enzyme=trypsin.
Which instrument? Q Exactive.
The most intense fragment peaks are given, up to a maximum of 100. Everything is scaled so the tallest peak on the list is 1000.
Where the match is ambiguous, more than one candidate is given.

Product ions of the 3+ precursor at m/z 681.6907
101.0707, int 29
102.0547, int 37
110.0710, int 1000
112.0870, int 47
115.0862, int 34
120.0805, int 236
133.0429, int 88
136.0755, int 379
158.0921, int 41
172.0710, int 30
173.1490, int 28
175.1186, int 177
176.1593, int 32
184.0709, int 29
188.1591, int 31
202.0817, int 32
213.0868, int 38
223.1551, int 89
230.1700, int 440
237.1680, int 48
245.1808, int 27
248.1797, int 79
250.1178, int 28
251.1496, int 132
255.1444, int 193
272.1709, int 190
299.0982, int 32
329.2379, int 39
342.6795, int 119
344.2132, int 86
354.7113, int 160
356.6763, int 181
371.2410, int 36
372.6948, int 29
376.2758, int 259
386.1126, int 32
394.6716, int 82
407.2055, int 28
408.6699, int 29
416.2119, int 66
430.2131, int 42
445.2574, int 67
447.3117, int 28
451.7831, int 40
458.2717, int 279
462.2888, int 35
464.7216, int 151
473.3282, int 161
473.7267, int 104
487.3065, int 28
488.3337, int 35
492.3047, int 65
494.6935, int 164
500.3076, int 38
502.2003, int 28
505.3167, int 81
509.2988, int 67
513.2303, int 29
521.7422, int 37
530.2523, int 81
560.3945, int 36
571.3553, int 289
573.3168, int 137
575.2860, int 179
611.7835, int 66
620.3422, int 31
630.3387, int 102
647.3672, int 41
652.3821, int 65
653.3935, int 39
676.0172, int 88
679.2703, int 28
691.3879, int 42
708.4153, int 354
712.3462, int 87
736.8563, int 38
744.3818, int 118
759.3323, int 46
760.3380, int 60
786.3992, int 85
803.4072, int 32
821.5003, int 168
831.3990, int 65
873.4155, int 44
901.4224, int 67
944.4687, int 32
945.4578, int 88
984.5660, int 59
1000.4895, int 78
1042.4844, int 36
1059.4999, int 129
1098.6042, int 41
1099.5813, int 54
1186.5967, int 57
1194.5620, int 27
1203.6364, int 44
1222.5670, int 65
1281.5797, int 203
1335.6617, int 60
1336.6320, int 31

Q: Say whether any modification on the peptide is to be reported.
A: Yes, specifically a TMT 6/10/11-plex tag on the N-terminus.

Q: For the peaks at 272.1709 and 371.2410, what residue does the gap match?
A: Here the gap is 99.0701, a match for valine (V) with its residue mass of 99.0684.

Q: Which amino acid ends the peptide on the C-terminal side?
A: That is arginine (R).

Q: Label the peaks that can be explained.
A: imm. H = 110.0710; cleaved tag = 230.1700; imm. Y = 136.0755; y6 = 708.4153; y5 = 571.3553; y4 = 458.2717; y2-NH3 = 255.1444; y2 = 272.1709; y1 = 175.1186; y7 = 821.5003; y6++ = 354.7113; b3 = 573.3168; int(LH) = 251.1496; b8 = 1059.4999; b5 = 744.3818; b4 = 630.3387; int(LH-CO) = 223.1551; p-NH3+++ = 676.0172; b7 = 945.4578; b1 = 344.2132; b2 = 445.2574; b9 = 1222.5670; y8 = 984.5660; imm. R-NH3 = 112.0870; y6-NH3 = 691.3879; y9 = 1098.6042; y1-NH3 = 158.0921; b11++ = 736.8563; y3 = 371.2410; b8-NH3 = 1042.4844; int(NS) = 202.0817; int(GN) = 172.0710; imm. Q = 101.0707; int(NS-H2O) = 184.0709; a9 = 1194.5620

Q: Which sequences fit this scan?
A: [+229.1629]-NTQGNSNNYLHLSVPR
Confidence in the match: 99%
Close rivals: none found

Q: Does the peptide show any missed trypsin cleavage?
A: No missed sites.

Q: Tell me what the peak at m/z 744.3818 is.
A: It is b5 at m/z 744.3818: the first 5 residues (NTQGN), charge 1+.